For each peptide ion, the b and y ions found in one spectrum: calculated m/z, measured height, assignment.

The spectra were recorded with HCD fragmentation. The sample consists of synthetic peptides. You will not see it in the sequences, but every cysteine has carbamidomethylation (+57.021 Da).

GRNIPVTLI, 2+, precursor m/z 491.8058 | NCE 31
BEGIN PEAKS
738.4257 | 999 (b7)
637.3780 | 617 (b6)
132.1019 | 578 (y1)
245.1860 | 565 (y2)
851.5098 | 473 (b8)
441.2568 | 440 (b4)
426.2585 | 284 (b8^2)
328.1728 | 192 (b3)
END PEAKS

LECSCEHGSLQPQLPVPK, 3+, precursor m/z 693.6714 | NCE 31
BEGIN PEAKS
244.1656 | 999 (y2)
778.4822 | 966 (y7)
918.9402 | 598 (y16^2)
243.1339 | 569 (b2)
440.2867 | 428 (y4)
389.7447 | 239 (y7^2)
838.9249 | 202 (y15^2)
983.4615 | 200 (y17^2)
1060.3822 | 179 (b9)
1301.5249 | 114 (b11)
553.3708 | 108 (y5)
1163.6783 | 104 (y11)
147.1128 | 103 (y1)
403.1646 | 80 (b3)
1173.4663 | 77 (b10)
530.6948 | 76 (b9^2)
650.8723 | 65 (y12^2)
906.5407 | 52 (y8)
699.7925 | 51 (b12^2)
651.2661 | 50 (b11^2)
681.4294 | 49 (y6)
1019.6248 | 28 (y9)
1300.7372 | 25 (y12)
763.8218 | 25 (b13^2)
1398.5776 | 23 (b12)
1106.6569 | 23 (y10)
587.2368 | 22 (b10^2)
916.3287 | 19 (b7)
END PEAKS

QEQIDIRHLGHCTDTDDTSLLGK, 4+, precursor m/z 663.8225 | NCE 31
BEGIN PEAKS
680.3373 | 999 (y18^3)
204.1343 | 532 (y2)
718.6796 | 380 (y19^3)
664.3469 | 371 (b11^2)
949.4836 | 330 (y9)
733.4091 | 330 (y7)
848.4360 | 327 (y8)
317.2183 | 320 (y3)
618.3821 | 306 (y6)
799.0605 | 278 (y21^3)
517.3344 | 269 (y5)
1064.5106 | 262 (y10)
756.3743 | 214 (y20^3)
147.1128 | 192 (y1)
885.4098 | 97 (y16^2)
842.0747 | 94 (y22^3)
1165.5583 | 93 (y11)
430.3024 | 84 (y4)
258.1085 | 69 (b2)
744.3622 | 68 (b12^2)
END PEAKS

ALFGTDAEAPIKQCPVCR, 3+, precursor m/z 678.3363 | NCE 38
BEGIN PEAKS
1157.5918 | 999 (y9)
819.3600 | 550 (y6)
531.2708 | 476 (y4)
691.3015 | 451 (y5)
947.4550 | 429 (y7)
185.1284 | 388 (b2)
579.2996 | 341 (y9^2)
1228.6289 | 263 (y10)
175.1190 | 218 (y1)
614.8181 | 189 (y10^2)
474.2311 | 188 (y7^2)
1060.5391 | 151 (y8)
851.4060 | 105 (y15^2)
1357.6715 | 101 (y11)
335.1496 | 96 (y2)
714.8580 | 82 (y12^2)
772.3714 | 71 (y13^2)
1428.7086 | 45 (y12)
679.3394 | 41 (y11^2)
434.2180 | 37 (y3)
530.7731 | 37 (y8^2)
822.8953 | 33 (y14^2)
924.9402 | 29 (y16^2)
332.1969 | 18 (b3)
389.2183 | 15 (b4)
END PEAKS

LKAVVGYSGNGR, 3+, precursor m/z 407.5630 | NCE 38
BEGIN PEAKS
490.2368 | 999 (y5)
403.2048 | 583 (y4)
175.1190 | 348 (y1)
710.3217 | 188 (y7)
346.1833 | 161 (y3)
232.1404 | 121 (y2)
242.1863 | 113 (b2)
653.3002 | 71 (y6)
313.2234 | 64 (b3)
568.3817 | 37 (b6)
809.3900 | 26 (y8)
END PEAKS

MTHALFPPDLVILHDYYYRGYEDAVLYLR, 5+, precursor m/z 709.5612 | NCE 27
BEGIN PEAKS
701.3439 | 999 (b6)
916.1340 | 820 (y22^3)
554.2755 | 324 (b5)
564.3504 | 239 (y4)
948.4849 | 237 (y23^3)
451.2664 | 231 (y3)
399.7020 | 231 (b7^2)
845.4408 | 173 (y20^3)
883.7831 | 168 (y21^3)
441.1915 | 124 (b4)
807.7461 | 115 (y19^3)
699.3339 | 85 (y16^3)
1105.0393 | 78 (y17^2)
175.1190 | 77 (y1)
1048.4972 | 76 (y16^2)
774.7233 | 73 (y18^3)
979.9678 | 73 (y15^2)
961.1266 | 70 (b24^3)
425.2451 | 69 (y7^2)
937.4476 | 69 (b23^3)
282.6788 | 64 (y4^2)
677.8593 | 60 (y11^2)
793.4316 | 59 (b14^2)
1161.5813 | 53 (y18^2)
737.0286 | 52 (y17^3)
288.2030 | 51 (y2)
370.1544 | 51 (b3)
351.1756 | 49 (b6^2)
562.2839 | 44 (b10^2)
798.3967 | 34 (b7)
663.4188 | 33 (y5)
505.7419 | 33 (b9^2)
571.2980 | 29 (y9^2)
END PEAKS

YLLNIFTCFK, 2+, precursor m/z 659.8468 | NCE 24
BEGIN PEAKS
1042.5391 | 999 (y8)
277.1547 | 932 (b2)
929.4550 | 734 (y7)
702.3279 | 699 (y5)
815.4120 | 270 (y6)
555.2595 | 215 (y4)
521.7731 | 189 (y8^2)
504.2816 | 150 (b4)
617.3657 | 150 (b5)
390.2387 | 125 (b3)
1155.6230 | 91 (y9)
578.3152 | 73 (y9^2)
454.2119 | 71 (y3)
1025.5125 | 44 (b8)
294.1812 | 43 (y2)
147.1128 | 43 (y1)
764.4341 | 30 (b6)
END PEAKS